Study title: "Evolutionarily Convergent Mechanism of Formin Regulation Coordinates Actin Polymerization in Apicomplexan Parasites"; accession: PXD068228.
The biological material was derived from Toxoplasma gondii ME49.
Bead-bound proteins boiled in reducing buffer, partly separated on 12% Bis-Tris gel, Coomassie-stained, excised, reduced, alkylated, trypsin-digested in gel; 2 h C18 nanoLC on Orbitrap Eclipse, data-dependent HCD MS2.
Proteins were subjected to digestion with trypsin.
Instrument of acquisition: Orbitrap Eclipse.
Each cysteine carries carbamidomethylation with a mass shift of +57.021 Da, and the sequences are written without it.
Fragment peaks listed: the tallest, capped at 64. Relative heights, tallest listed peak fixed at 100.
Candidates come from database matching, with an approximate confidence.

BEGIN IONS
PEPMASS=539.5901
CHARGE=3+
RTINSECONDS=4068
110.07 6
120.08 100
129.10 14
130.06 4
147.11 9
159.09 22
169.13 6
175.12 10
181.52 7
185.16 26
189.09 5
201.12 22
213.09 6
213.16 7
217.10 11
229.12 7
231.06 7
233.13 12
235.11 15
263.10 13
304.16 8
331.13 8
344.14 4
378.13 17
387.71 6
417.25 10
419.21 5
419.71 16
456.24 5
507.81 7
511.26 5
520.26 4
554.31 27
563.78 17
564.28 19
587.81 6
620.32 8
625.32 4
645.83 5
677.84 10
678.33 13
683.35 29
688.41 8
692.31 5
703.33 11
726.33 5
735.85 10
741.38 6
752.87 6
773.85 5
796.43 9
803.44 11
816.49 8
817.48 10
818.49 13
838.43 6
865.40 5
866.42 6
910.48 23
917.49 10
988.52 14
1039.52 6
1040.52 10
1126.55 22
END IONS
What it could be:
1. FDDLSENLEHLER, probability 0.99
Formula: C69H105N19O26
Monoisotopic mass: 1615.7478 Da
Mass error: +0.4 ppm
Share of listed intensity explained: 55%
Bond coverage: 11 of 12
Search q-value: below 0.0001
Source protein: Thioredoxin, putative (TGME49_216510, S8EQ99)
Protein's organism: Toxoplasma gondii
Residues the ladder does not order: F1-D2
Peaks accounted for: 120.08 (imm(F)), 683.35 (y5), 554.31 (y4), 910.48 (y7), 201.12 (internal LS), 1126.55 (y9), 564.28 (y9^2+ M+1), 563.78 (y9^2+), 378.13 (b3), 235.11 (a2), 678.33 (y11^2+ M+1), 263.10 (b2), 175.12 (y1), 417.25 (y3), 677.84 (y11^2+), 796.43 (y6), 304.16 (y2), 331.13 (internal SEN), 620.32 (y10^2+), 231.06 (internal DD), 229.12 (internal DL), 1039.52 (y8), 110.07 (imm(H)), 511.26 (y8-H2O^2+), 520.26 (y8^2+)